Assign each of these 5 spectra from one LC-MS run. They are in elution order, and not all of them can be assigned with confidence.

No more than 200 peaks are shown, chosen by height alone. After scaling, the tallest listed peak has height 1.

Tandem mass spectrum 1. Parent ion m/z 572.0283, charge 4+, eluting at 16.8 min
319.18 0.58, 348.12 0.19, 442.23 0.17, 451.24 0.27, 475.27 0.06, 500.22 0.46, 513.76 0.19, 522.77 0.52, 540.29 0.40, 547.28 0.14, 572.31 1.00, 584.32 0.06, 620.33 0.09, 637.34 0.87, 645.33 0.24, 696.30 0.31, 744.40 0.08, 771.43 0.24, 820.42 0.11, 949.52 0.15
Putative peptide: VTEN(deam)GGSPQGIKS(ph)PSKPPGPNR
Match confidence: 55%
Other contenders: other, probability 45%
Interpreted peaks:
319.18 y6++
475.27 y9++
540.29 y5
547.28 y15+++
637.34 y6
771.43 y15-H3PO4++
820.42 y15++
949.52 y9

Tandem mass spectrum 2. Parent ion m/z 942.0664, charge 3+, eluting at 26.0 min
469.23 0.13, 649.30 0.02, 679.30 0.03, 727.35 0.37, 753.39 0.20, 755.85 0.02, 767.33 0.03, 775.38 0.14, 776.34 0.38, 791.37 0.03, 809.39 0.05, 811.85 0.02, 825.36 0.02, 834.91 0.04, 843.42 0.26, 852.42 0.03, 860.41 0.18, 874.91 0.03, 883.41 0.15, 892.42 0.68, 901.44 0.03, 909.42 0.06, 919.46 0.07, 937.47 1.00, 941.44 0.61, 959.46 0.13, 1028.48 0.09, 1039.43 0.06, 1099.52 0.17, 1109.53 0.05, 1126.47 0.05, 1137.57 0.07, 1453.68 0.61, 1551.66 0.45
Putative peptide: GEC(cam)SGPATVNNSS(ph)DTESIPSPHTEAAK at M+1
Match confidence: 20%
Other contenders: GEC(cam)SGPATVNNSSDTES(ph)IPSPHTEAAK at M+1, probability 15%; GEC(cam)SGPATVNNSSDT(ph)ESIPSPHTEAAK at M+1, probability 10%; other, probability 55%
Positional isomers that this scan does not fully resolve.
Interpreted peaks (best match):
469.23 y9++
649.30 internal-PSPHTE
753.39 y7
825.36 y15++
919.46 y9-H2O
937.47 y9
1137.57 y11

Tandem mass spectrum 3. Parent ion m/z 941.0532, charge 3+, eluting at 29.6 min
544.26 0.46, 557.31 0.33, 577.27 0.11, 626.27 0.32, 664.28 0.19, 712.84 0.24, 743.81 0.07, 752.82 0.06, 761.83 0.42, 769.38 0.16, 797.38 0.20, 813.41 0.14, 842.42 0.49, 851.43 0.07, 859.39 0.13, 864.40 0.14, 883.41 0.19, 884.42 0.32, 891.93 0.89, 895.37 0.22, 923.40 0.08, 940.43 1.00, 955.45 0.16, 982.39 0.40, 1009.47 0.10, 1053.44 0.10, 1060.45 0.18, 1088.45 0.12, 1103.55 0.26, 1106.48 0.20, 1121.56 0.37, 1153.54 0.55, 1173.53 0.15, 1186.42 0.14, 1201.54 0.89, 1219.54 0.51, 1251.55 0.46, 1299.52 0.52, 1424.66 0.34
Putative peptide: ATAS(ph)PRPS(ph)SGNIPSSPTASGGGS(ph)PTSPR
Match confidence: 60%
Other contenders: AT(ph)ASPRPSS(ph)GNIPSSPTASGGGS(ph)PTSPR, probability 10%; AT(ph)ASPRPS(ph)SGNIPSSPTASGGGS(ph)PTSPR, probability 10%; AT(ph)AS(ph)PRPSSGNIPSSPTASGGGS(ph)PTSPR, probability 5%; other, probability 15%
Positional isomers that this scan does not fully resolve.
Interpreted peaks (best match):
557.31 y5
577.27 y13-H3PO4++
626.27 y13++
664.28 b6
712.84 y16-H3PO4++
752.82 y16-H2O++
761.83 y16++
769.38 y17-H3PO4++
797.38 y9-H3PO4
884.42 y10-H3PO4
895.37 y9
955.45 y11-H3PO4
982.39 y10
1053.44 y11
1088.45 b11-H3PO4
1153.54 y13-H3PO4
1186.42 b11
1201.54 b12-H3PO4
1251.55 y13
1299.52 b12
1424.66 y16-H3PO4

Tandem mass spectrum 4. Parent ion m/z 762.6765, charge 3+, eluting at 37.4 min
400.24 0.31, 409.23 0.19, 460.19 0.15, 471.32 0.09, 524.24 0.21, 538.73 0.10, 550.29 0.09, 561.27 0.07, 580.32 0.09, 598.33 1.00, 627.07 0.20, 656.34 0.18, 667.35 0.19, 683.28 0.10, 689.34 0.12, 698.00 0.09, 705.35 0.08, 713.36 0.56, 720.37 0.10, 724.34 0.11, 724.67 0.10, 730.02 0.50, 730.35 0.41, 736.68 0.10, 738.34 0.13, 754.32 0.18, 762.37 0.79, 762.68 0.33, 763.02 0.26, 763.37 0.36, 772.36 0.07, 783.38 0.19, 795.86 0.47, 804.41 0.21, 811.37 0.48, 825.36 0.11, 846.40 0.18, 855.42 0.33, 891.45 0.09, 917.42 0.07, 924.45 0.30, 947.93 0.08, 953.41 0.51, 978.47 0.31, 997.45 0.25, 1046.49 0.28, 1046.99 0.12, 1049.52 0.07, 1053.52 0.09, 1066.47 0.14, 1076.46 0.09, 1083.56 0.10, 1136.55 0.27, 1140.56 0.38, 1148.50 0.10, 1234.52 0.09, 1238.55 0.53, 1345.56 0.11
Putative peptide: PPVDDTWLQSASSHS(ph)PTPQR
Match confidence: 98%
Interpreted peaks:
524.24 b5
538.73 y9++
580.32 y5-H2O
598.33 y5
667.35 y6-H3PO4
689.34 y13-H3PO4++
730.02 prec-H3PO4+++
730.35 prec-H3PO4+++ isotope
738.34 y13++
762.68 prec+++
795.86 b15-H3PO4++
804.41 y7-H3PO4
811.37 b7
891.45 y8-H3PO4
924.45 b8
947.93 y17-H3PO4++
978.47 y9-H3PO4
1049.52 y10-H3PO4
1076.46 y9
1136.55 y11-H3PO4
1234.52 y11
1345.56 y12-NH3

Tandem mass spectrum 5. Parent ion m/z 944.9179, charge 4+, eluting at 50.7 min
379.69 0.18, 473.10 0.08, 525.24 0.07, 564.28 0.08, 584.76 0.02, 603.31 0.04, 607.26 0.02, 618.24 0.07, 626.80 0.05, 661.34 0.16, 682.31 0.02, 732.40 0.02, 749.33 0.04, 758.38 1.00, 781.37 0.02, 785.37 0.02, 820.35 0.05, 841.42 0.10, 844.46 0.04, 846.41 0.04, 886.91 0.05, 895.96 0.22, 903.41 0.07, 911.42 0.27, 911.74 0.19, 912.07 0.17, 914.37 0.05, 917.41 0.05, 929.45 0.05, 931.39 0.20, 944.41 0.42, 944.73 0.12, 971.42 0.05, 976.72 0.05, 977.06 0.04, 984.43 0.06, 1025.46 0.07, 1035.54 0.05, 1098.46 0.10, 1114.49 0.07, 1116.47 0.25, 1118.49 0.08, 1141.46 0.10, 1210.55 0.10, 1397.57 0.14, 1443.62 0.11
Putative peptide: GQPGNAYDGAGQPSAAYLSMSQGAVANANST(ph)PPPYER at M+2
Match confidence: 45%
Other contenders: GQPGNAYDGAGQPSAAYLSMSQGAVANANS(ph)TPPPYER at M+2, probability 5%; other, probability 50%
Positional isomers that this scan does not fully resolve.
Interpreted peaks (best match):
379.69 y6++
525.24 b6
564.28 y4
661.34 y5
758.38 y6
841.42 y7-H3PO4
914.37 b10-NH3
931.39 b10
944.41 prec++++
1098.46 b12-H2O
1116.47 b12

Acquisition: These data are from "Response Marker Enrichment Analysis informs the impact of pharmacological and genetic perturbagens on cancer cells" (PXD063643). Species: Homo sapiens. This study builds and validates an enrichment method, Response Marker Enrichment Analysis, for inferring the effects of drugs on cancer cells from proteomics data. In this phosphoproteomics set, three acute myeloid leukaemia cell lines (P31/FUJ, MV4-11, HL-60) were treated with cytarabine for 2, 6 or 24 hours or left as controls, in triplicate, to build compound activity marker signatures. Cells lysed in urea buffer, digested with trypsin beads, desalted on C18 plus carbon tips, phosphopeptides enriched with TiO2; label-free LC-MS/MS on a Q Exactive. The proteins were cleaved with trypsin. Tandem mass spectra were obtained on Q Exactive.